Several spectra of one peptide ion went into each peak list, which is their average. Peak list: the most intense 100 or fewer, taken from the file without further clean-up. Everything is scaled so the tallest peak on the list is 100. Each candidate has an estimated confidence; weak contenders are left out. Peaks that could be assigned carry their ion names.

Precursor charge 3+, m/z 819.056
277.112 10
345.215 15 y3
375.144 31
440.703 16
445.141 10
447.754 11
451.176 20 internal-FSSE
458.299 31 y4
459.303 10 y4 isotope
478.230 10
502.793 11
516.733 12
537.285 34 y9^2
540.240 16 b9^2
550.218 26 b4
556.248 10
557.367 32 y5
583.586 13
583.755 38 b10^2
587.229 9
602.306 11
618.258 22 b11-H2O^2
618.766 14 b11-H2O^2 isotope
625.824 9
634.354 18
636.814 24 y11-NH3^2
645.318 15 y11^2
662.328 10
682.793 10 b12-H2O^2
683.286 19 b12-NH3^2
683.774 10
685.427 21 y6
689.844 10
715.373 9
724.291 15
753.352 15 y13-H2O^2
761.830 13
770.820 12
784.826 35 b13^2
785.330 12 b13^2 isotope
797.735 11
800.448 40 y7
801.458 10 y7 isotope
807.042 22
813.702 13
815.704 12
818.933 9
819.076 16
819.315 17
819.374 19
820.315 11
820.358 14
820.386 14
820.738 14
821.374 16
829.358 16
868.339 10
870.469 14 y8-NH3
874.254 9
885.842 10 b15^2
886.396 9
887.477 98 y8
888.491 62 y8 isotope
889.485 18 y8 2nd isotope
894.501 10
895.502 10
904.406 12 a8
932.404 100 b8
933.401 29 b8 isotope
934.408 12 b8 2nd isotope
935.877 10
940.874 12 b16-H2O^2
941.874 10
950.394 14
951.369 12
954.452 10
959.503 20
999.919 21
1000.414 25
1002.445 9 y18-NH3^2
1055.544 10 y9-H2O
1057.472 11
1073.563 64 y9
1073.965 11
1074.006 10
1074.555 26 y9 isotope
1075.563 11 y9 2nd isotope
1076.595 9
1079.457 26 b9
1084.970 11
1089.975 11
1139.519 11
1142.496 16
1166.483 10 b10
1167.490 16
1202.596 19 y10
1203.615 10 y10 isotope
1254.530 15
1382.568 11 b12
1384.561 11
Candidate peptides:
1. DRYDPDGIFSSEWSDQVLGIR (prob. 99%)
PTMs: none
Chemical formula: C108H159N29O37
Monoisotopic mass: 2454.1452 Da
Bonds covered: 12 of 20

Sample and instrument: This sample is of Zea mays origin. Fragmentation = CID.